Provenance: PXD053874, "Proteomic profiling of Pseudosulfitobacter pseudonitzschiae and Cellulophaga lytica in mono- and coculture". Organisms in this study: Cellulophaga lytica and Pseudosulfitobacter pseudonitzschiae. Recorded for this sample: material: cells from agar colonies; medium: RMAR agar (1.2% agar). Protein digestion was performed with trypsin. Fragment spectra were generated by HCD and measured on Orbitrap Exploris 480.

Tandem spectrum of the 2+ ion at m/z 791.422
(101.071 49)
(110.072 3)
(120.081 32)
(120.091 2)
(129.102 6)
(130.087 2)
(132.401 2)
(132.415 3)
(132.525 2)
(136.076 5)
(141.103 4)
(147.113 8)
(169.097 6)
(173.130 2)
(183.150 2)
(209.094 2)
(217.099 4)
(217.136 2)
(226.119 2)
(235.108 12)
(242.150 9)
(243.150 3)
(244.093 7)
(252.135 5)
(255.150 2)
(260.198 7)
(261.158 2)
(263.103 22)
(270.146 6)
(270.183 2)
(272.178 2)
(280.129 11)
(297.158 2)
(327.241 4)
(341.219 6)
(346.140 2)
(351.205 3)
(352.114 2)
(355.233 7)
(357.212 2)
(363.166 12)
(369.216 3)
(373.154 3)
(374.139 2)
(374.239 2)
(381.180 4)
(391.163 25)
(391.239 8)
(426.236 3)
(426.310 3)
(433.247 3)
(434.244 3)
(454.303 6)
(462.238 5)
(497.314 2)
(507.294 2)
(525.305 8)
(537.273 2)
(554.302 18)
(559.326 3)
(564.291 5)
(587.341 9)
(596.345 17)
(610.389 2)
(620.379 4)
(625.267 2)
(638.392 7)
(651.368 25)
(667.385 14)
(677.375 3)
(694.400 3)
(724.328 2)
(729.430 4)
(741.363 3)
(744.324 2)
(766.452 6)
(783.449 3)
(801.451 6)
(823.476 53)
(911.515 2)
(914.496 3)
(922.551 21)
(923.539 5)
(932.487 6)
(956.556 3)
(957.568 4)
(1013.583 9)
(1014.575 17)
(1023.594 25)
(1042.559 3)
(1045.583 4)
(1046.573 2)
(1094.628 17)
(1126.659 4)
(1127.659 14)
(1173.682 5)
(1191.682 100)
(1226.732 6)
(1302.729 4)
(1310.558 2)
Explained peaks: 147.113: y1 +K, 260.198: y2 +L, 391.239: y3 +M, 554.302: y4 +Y, 667.385: y5 +I, 766.452: y6 +V, 823.476: y7 +G, 922.551: y8 +V, 1023.594: y9 +T, 1094.628: y10 +A, 1191.682: y11 +P, 596.345: y11^2+, 263.103: b2 +FD, 391.163: b3 +Q, 129.102: y1-18, 130.087: y1-17, 537.273: y4-17, 1173.682: y11-18, 587.341: y11-18^2+, 651.368: y12-18^2+, 373.154: b3-18, 374.139: b3-17, 741.363: b7-18, 235.108: a2, 363.166: a3, 141.103: int PA-28, 169.097: int PA, 226.119: int QP, 244.093: int DQ, 252.135: int PAT-18, 270.146: int PAT, 270.183: int GVI, 297.158: int QPA, 357.212: int TVGV, 369.216: int PATV, 426.236: int PATVG, 433.247: int GVIY, 525.305: int PATVGV, 101.071: immonium Q, 120.081: immonium F, 136.076: immonium Y
Leading candidate: FDQPATVGVIYMLK [secure, 99%]
Bond coverage: 12 of 13 | Source protein: DNA-directed RNA polymerase subunit beta (rpoB, F0RA30) | Location: 1149-1162 | Taxon: Cellulophaga lytica | Precursor neutral mass: 1580.829 Da | Order not fixed by the main ion series: F1-D2